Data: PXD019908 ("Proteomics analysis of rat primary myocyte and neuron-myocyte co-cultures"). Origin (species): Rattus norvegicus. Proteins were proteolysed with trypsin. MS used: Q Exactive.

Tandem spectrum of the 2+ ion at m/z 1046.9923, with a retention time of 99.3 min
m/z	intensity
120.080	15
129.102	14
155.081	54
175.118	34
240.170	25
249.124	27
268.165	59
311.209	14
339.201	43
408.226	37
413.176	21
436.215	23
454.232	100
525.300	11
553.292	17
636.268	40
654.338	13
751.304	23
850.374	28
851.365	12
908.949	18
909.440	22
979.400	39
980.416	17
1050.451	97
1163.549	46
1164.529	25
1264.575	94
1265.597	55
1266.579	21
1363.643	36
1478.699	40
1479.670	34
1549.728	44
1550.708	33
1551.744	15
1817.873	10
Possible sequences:
- EFPGLADVTIAEVDC[Carbamidomethyl]TAER (prob. 0.99)
Backbone bonds with an ion: 12 of 18; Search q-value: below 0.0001; Observed mass: 2091.970 Da; Stretches of unproven order: E1-F2, P3-L5, C15-E18
Interpreted peaks:
120.080	15	F immonium
129.102	14	n/a
155.081	54	int PG
175.118	34	y1
240.170	25	n/a
249.124	27	a2
268.165	59	int PGL
311.209	14	n/a
339.201	43	int PGLA
408.226	37	n/a
413.176	21	b4-H2O
436.215	23	n/a
454.232	100	int PGLAD
525.300	11	n/a
553.292	17	n/a
636.268	40	y5
654.338	13	n/a
751.304	23	y6
850.374	28	y7
851.365	12	n/a
908.949	18	y17++
909.440	22	n/a
979.400	39	y8
980.416	17	n/a
1050.451	97	y9
1163.549	46	y10
1164.529	25	n/a
1264.575	94	y11
1265.597	55	n/a
1266.579	21	n/a
1363.643	36	y12
1478.699	40	y13
1479.670	34	n/a
1549.728	44	y14
1550.708	33	n/a
1551.744	15	n/a
1817.873	10	n/a